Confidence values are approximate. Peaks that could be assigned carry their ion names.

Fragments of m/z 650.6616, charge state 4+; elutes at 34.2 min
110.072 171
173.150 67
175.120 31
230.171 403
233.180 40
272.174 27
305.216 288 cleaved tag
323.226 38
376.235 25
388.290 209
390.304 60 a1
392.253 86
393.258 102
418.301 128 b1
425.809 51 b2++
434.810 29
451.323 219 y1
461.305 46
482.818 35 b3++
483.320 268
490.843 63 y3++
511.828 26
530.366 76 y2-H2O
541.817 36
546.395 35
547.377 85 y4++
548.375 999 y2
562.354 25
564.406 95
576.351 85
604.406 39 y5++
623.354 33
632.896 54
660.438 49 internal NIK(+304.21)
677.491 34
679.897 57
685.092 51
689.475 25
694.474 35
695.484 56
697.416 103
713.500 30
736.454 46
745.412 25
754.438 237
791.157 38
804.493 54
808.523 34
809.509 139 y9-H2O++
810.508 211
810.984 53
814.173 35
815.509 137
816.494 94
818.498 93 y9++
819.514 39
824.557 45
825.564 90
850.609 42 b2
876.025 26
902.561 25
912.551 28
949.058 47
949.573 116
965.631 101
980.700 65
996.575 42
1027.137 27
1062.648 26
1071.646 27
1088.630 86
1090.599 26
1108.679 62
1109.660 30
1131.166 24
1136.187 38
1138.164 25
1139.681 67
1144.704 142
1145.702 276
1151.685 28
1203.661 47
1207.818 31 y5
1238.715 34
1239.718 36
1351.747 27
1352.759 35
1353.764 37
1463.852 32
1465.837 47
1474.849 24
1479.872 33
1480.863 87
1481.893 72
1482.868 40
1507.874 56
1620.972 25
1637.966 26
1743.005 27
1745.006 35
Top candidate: (+304.21)-LK(+304.21)NGELENIK(+304.21)PK(+304.21) (confidence 90%)
Formula: C93[13C]28H207N21[15N]8O31
Bond coverage: 8 of 11
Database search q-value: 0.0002
Stretches of unproven order: G4-E7

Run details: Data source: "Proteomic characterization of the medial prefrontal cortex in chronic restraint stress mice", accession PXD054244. The sample is from Mus musculus. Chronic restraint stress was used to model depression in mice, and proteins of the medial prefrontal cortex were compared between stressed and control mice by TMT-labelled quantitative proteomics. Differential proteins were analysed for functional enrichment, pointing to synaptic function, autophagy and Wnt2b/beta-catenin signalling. The enzyme used for digestion was trypsin. Data were collected on Orbitrap Fusion Lumos.